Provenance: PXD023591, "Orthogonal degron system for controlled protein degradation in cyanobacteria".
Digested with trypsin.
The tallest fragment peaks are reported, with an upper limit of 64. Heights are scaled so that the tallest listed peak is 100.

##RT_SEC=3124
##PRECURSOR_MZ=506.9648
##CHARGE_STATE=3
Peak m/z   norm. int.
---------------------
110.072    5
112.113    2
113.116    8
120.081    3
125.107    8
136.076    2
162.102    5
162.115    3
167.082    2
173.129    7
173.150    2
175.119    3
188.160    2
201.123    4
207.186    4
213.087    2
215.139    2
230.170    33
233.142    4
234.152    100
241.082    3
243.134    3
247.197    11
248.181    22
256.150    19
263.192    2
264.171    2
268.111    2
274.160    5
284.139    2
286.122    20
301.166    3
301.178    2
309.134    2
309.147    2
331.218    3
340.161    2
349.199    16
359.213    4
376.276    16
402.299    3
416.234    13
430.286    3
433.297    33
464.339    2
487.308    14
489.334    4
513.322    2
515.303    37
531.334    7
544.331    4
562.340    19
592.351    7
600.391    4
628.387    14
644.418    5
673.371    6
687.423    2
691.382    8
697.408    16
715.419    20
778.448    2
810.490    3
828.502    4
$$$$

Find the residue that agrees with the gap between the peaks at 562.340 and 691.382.
The interval measures 129.042 and matches glutamate (E), residue mass 129.043.

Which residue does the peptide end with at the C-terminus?
It is lysine (K).

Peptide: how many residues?
The peptide has 10 residues.

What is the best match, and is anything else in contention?
(tmt)-EGVISLEEGK(tmt) (confidence 99%)

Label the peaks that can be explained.
- 376.28: y1
- 433.30: y2
- 562.34: y3
- 691.38: y4
- 359.21: b1
- 416.23: b2
- 515.30: b3
- 628.39: b4
- 715.42: b5
- 828.50: b6
- 544.33: y3-H2O
- 673.37: y4-H2O
- 697.41: b5-H2O
- 810.49: b6-H2O
- 331.22: a1
- 487.31: a3
- 600.39: a4
- 687.42: a5
- 230.17: tag ion
Apparently also in the isolation window: (tmt)-TVTLPSVSEK(tmt) (3+, m/z 506.98): b2 430.29, b3 531.33, y3 592.35, b4 644.42, y5 778.45